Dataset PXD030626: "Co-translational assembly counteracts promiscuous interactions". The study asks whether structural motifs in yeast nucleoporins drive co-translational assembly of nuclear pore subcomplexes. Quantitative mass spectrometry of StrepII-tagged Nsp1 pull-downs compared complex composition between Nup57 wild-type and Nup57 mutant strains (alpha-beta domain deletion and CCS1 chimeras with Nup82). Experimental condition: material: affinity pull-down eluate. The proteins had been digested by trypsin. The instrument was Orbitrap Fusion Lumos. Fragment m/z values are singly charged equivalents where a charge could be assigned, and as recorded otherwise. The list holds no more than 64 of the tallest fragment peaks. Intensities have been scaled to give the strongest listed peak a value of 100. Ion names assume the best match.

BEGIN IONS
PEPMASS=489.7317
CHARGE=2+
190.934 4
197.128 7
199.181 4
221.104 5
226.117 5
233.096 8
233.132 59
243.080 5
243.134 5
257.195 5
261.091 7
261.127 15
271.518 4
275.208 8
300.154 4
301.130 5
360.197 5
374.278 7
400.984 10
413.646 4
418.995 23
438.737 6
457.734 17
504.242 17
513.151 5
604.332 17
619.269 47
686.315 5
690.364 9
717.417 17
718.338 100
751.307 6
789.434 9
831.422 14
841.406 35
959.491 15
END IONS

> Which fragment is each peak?
197.128 -> b2-CH4SO+; 233.132 -> a2+; 261.127 -> b2+; 301.130 -> y5-H2O++; 360.197 -> b3+; 457.734 -> prec-CH4SO++; 504.242 -> y4+; 619.269 -> y5+; 718.338 -> y6+; 831.422 -> y7+

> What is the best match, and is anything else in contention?
M[Oxidation]IVDEAER [firm, 99%]

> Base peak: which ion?
Identity of m/z 718.338: y6+ - the last 6 residues (VDEAER), charge 1+.

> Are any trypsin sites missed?
No site was missed.

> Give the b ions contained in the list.
b2 and b3.

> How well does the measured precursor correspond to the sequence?
Theory gives m/z 489.7317; the error is then +0.1 ppm.